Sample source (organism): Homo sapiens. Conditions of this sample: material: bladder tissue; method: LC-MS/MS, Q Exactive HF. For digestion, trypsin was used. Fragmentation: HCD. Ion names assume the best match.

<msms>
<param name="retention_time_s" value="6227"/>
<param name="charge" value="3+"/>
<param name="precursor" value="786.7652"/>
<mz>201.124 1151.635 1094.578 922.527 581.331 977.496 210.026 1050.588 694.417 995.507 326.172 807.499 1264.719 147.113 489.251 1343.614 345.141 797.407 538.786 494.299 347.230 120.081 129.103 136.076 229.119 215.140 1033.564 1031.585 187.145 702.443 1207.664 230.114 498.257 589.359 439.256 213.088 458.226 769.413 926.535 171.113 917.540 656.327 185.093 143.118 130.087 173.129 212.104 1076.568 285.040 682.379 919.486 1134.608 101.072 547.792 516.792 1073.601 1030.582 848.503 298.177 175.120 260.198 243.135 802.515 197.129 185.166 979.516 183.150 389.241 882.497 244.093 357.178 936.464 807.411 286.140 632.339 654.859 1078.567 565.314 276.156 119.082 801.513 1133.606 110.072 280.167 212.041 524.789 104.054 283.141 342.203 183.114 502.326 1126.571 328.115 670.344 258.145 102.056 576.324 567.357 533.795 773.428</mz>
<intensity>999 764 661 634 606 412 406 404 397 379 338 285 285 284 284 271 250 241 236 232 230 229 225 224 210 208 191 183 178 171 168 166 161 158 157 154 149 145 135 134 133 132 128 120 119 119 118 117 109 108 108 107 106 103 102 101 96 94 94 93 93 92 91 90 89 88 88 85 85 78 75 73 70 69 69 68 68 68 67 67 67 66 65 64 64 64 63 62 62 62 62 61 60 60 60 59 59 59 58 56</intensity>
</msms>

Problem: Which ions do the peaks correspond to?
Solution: 201.124 internal TV, 1151.635 y10, 1094.578 b10, 922.527 y8, 581.331 y5, 977.496 b9-18, 1050.588 y9, 694.417 y6, 995.507 b9, 326.172 b3, 807.499 y7, 1264.719 y11, 147.113 y1, 489.251 b9-18^2, 345.141 internal TQD, 797.407 b7, 538.786 b10-18^2, 494.299 y4, 347.230 y3, 120.081 imm(F), 129.103 y1-18, 229.119 internal DL, 215.140 internal IT, 1033.564 y9-17, 187.145 internal IT-28, 1207.664 b11, 230.114 internal TQ, 498.257 b9^2, 439.256 b4, 213.088 b2, 458.226 internal ITQD, 769.413 a7, 185.093 a2, 130.087 y1-17, 173.129 internal TV-28, 212.104 internal TQ-18, 1076.568 b10-18, 682.379 b6, 1134.608 y10-17, 101.072 imm(Q), 547.792 b10^2, 516.792 y9-18^2, 1073.601 y19^2, 298.177 a3, 260.198 y2, 197.129 internal IT-18, 244.093 internal QD, 357.178 internal QDL, 654.859 b12^2, 342.203 internal DLL, 183.114 internal TV-18, 328.115 internal DDP, 576.324 y10^2, 567.357 b5

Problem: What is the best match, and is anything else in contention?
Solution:
  DPILKDDPTVITQDLLSFSLK [99%]

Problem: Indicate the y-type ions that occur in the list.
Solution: y1, y2, y3, y4, y5, y6, y7, y8, y9, y10, y11 and y19.